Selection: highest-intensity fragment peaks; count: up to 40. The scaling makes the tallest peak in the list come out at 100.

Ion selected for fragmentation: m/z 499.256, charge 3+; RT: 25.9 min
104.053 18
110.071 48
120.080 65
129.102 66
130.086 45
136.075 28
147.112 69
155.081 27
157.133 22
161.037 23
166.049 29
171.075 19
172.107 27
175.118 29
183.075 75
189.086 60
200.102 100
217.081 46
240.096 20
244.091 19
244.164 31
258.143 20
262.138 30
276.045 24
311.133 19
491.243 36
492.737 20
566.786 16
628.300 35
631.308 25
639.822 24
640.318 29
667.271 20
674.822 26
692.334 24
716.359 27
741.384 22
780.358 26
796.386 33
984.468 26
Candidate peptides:
1. AQQALNELHTQDK [0.99]
Modifications: none
Theoretical neutral mass: 1494.7427 Da
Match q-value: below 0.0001
Protein: Ubiquitin protein ligase E3 component n-recognin 4 (UBR4, A0A671TLH6)
Location: 1804-1816
Precursor neutral mass: 1494.746 Da
Residues the ladder does not order: A1-Q2, Q3-L5, N6-E7, T10-Q11
Interpreted peaks: b2 (200.10), b2-NH3 (183.08), y1 (147.11), y1-H2O (129.10), imm(H) (110.07), y1-NH3 (130.09), y4 (491.24), y5 (628.30), y2 (262.14), y11-NH3++ (640.32), a2 (172.11), y8 (984.47), y11-H2O++ (639.82), y6 (741.38), y8++ (492.74), b3-NH3 (311.13), int NE (244.09)

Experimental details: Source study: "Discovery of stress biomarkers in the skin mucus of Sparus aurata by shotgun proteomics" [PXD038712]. The sample was obtained from Sparus aurata. Peptides were produced with trypsin as the protease. For these measurements the instrument was Q Exactive.